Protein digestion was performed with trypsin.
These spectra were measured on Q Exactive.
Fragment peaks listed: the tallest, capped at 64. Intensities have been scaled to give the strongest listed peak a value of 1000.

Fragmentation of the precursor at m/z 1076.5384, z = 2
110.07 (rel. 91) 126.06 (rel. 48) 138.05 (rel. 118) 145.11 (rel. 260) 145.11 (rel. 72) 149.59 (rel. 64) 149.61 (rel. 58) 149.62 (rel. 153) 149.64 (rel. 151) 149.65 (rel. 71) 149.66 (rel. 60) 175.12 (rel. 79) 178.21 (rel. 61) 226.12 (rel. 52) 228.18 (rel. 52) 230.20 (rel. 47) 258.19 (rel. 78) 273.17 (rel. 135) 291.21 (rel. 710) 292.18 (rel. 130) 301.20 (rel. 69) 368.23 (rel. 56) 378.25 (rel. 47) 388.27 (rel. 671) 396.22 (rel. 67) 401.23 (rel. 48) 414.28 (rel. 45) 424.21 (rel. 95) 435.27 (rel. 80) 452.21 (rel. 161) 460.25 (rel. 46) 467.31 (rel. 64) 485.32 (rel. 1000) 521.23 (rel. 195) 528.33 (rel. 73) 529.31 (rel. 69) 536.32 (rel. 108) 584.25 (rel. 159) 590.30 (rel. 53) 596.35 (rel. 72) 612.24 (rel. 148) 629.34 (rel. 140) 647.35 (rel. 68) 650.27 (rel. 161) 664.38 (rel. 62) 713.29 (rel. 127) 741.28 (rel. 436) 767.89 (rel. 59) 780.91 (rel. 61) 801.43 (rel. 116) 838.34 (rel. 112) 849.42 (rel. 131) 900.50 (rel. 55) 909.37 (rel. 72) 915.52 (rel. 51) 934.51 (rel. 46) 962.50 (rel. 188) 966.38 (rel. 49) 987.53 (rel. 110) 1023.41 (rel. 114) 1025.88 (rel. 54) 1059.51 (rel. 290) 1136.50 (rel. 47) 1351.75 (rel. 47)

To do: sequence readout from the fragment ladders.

The precursor m/z of 1076.5384 at charge 2+ translates to a neutral mass of 2151.062 Da.

y ladder from the C-terminus, baseline water + proton = 19.018:
y1 291.21: +272.19 = K(+144.10)
y2 388.27: +97.06 = P
y3 485.32: +97.05 = P
y? 915.52: +430.20 = an unresolved gap
Step from the last y ion to MH+: 1236.55 = an unresolved gap

b series, N-terminal residue first, counted from a proton (1.007):
b1 292.18: +291.17 = F with the terminal +144.10
b2 452.21: +160.03 = C(+57.02)
b3 612.24: +160.03 = C(+57.02)
b4 741.28: +129.04 = E
b5 838.34: +97.06 = P
b6 909.37: +71.03 = A
b7 966.38: +57.01 = G
b8 1023.41: +57.03 = G
b9 1136.50: +113.09 = L/I

Given the precursor mass, the b ion at 1136.50 and the y ion at 915.52 break bonds that are 101.06 apart: T

What the steps support is [+144.1021]-FC[+57.0215]C[+57.0215]EPAGGLT{430.20}PPK[+144.1021]; they leave the rest open. Leu and Ile weigh the same, so both are written L.

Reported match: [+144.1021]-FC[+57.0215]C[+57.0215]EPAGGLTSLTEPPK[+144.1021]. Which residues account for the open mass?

430.20 = SLTE (calculated 430.206)
Total: 2151.058 Da calculated, 2151.062 Da from the precursor.

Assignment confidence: near certain
Interpreted peaks: 145.11 is intact tag, 226.12 is internal-PAG, 291.21 is y1, 292.18 is b1, 388.27 is y2, 396.22 is internal-PAGGL, 424.21 is a2, 452.21 is b2, 467.31 is y3-H2O, 485.32 is y3, 584.25 is a3, 596.35 is y4-H2O, 612.24 is b3, 713.29 is a4, 741.28 is b4, 838.34 is b5, 909.37 is b6, 915.52 is y7, 966.38 is b7, 1023.41 is b8, 1136.50 is b9